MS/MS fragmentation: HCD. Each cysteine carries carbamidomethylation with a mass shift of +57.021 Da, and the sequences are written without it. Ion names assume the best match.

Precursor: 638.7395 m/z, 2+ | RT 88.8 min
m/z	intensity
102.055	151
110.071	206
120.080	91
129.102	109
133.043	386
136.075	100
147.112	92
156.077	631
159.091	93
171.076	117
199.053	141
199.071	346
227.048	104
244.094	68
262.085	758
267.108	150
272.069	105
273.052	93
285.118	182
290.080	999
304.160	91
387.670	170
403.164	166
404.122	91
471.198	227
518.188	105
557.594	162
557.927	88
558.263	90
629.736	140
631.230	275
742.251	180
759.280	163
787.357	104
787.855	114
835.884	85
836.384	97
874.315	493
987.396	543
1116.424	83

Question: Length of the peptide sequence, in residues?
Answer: The peptide has 9 residues.

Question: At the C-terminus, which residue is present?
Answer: Histidine, symbol H.

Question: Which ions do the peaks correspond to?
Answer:
| m/z | ion |
|---|---|
| 102.055 | imm E |
| 110.071 | imm H |
| 133.043 | a1 |
| 156.077 | y1 |
| 159.091 | imm W |
| 244.094 | int. DQ |
| 262.085 | a2 |
| 267.108 | y2-H2O |
| 272.069 | b2-H2O |
| 285.118 | y2 |
| 290.080 | b2 |
| 403.164 | b3 |
| 404.122 | int. DQC |
| 471.198 | y3 |
| 518.188 | b4 |
| 629.736 | p-H2O^2+ |
| 631.230 | y4 |
| 742.251 | y5-NH3 |
| 759.280 | y5 |
| 874.315 | y6 |
| 987.396 | y7 |

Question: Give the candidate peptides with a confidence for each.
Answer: CELDQCWEH [confident, 99%]

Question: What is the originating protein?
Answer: Prolow-density lipoprotein receptor-related protein 1 (LRP1, Q07954), residues 4231 to 4239.

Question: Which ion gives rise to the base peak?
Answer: m/z 290.080, ion b2, the first 2 residues (CE), charge 1+.